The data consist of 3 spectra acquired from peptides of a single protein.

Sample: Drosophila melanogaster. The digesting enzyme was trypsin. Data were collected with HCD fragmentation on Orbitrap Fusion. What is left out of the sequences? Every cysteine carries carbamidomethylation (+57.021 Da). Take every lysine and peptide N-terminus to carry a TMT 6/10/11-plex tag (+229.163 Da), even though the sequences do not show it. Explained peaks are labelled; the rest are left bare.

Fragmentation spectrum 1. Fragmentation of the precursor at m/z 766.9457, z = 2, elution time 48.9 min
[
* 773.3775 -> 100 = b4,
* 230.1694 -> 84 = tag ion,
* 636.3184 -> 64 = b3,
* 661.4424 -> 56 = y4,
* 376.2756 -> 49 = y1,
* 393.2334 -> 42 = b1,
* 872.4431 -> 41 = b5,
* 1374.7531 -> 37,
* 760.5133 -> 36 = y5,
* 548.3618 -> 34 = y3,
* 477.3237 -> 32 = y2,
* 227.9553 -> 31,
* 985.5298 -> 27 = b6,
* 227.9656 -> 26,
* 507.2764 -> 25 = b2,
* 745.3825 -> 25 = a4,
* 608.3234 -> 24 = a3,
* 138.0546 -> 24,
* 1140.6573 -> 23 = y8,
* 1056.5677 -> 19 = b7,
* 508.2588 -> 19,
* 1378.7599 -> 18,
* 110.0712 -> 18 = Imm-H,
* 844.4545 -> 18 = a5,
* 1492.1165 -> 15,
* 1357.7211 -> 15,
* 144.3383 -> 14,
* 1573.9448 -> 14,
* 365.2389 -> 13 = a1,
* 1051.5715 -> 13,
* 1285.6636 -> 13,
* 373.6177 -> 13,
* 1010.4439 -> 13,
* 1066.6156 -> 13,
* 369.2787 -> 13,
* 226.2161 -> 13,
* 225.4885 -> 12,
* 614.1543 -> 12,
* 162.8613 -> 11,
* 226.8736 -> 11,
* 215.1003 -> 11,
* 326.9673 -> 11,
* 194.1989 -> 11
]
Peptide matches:
  YNEHVLATK	99%

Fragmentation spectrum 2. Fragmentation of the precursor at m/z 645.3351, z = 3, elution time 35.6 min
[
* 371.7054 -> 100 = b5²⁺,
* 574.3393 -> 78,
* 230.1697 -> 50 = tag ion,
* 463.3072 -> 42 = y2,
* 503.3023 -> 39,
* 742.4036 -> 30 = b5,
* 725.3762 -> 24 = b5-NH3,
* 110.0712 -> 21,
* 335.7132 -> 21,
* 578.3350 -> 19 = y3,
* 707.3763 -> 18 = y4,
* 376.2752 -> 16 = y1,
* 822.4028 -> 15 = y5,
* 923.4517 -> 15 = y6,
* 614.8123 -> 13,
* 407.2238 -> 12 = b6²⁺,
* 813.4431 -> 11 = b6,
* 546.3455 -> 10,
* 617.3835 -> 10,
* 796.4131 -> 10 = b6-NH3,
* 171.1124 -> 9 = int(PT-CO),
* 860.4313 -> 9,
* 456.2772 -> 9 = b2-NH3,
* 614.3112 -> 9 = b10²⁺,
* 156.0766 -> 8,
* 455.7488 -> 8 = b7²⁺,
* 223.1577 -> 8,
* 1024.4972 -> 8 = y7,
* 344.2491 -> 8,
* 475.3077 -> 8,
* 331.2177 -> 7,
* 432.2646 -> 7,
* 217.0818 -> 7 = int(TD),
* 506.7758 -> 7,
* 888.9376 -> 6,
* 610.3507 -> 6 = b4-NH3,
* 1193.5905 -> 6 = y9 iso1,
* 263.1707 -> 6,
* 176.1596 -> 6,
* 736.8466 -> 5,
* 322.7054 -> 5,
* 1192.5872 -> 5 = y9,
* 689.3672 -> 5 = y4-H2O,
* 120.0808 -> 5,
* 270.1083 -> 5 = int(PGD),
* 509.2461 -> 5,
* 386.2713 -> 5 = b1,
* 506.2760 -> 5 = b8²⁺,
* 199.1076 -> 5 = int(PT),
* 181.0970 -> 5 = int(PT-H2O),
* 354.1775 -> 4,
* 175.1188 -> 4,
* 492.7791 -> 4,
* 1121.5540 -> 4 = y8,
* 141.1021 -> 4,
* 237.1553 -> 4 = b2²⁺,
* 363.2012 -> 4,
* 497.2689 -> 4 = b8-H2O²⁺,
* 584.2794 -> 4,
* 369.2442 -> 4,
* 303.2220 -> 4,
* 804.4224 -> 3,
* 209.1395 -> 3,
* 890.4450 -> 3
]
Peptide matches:
  RSPGDAPTTDEDSK	99%

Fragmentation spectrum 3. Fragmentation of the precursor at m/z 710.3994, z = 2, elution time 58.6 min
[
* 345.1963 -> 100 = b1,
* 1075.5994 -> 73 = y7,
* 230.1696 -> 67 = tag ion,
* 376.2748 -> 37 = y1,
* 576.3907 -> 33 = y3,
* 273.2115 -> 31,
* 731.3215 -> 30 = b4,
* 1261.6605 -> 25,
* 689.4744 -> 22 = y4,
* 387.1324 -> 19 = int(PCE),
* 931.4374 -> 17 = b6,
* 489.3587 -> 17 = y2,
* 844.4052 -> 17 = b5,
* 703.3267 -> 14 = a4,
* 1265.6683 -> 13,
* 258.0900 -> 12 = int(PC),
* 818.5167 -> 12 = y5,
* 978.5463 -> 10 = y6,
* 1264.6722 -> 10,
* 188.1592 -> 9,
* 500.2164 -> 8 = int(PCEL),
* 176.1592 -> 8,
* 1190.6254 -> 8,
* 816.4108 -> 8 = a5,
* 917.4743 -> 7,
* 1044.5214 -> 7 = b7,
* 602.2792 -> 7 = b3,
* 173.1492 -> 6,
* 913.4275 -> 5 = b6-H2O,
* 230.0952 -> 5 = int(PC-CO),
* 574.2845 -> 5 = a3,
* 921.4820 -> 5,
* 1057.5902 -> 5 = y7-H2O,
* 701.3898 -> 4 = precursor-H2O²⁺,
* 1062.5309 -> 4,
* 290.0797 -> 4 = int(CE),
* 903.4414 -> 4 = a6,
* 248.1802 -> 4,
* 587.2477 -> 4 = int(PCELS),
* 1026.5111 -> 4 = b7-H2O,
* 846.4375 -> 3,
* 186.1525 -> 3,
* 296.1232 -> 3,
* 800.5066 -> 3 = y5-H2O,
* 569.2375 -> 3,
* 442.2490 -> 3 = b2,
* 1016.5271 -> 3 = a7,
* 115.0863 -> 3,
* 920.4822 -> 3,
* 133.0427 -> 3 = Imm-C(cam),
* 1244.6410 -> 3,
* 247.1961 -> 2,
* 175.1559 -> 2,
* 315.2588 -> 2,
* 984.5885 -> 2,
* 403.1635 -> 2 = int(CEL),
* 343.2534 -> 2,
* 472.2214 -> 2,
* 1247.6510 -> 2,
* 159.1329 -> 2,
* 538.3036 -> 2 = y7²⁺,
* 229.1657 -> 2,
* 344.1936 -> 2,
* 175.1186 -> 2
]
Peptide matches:
  DPCELSLK	99%

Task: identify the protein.
Anillin (scra, Q9V4P1).

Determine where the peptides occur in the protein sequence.
DPCELSLK (378-385), RSPGDAPTTDEDSK (541-554), YNEHVLATK (965-973).

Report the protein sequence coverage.
31 of its 1239 residues (3%).